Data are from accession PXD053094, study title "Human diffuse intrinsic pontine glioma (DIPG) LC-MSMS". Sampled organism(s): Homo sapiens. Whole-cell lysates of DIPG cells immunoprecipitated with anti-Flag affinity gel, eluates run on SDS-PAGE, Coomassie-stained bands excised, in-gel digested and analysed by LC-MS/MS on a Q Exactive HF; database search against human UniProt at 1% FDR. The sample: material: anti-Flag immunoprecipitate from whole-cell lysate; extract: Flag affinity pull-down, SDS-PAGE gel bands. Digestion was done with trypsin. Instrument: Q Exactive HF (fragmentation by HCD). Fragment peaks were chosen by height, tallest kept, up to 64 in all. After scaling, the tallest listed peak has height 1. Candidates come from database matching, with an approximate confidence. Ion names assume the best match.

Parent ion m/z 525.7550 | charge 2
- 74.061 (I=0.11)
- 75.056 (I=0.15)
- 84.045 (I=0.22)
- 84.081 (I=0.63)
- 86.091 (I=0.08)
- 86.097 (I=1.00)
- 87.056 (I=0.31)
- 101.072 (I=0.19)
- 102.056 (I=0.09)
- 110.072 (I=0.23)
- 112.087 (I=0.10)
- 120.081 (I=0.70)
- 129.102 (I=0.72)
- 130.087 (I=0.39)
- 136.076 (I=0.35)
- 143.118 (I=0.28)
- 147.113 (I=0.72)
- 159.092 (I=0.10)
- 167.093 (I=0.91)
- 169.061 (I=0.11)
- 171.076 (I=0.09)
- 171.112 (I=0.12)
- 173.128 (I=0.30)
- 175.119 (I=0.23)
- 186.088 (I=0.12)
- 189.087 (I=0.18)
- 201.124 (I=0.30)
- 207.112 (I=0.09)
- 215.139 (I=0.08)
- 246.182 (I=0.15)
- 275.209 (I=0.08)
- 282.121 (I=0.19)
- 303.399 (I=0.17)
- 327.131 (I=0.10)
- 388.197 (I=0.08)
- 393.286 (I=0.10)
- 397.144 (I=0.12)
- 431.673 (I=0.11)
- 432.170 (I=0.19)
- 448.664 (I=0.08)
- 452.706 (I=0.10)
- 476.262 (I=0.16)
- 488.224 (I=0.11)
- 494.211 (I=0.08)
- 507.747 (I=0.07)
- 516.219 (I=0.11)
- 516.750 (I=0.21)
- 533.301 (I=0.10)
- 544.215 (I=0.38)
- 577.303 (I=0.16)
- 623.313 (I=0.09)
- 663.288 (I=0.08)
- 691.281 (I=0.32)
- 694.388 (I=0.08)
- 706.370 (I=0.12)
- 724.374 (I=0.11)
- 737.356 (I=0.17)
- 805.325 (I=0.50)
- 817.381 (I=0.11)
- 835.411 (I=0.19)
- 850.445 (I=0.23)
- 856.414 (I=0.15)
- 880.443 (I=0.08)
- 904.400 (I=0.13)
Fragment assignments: 147.113 (y(1)), 246.182 (y(2)), 856.414 (y(7)), 282.121 (b(2)), 397.144 (b(3)), 544.215 (b(4)), 691.281 (b(5)), 805.325 (b(6)), 904.400 (b(7)), 452.706 (b(7)^2+), 129.102 (y(1)-18), 130.087 (y(1)-17), 167.093 (a(1)), 516.219 (a(4)), 663.288 (a(5)), 516.750 (prec-18^2+), 84.081 (imm. K-17), 87.056 (imm. N), 110.072 (imm. H), 120.081 (imm. F)
Best match: (cam)-HSDFFNVK
Certainty: probable
Modified residues: carbamidomethylation on the N-terminus | Molecular formula: C48H67N13O14 | Intensity explained: 50% | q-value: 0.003 | From protein: Small ribosomal subunit protein uS2m (MRPS2, Q9Y399) | Residues: 69-76 | Measured neutral mass: 1049.495 Da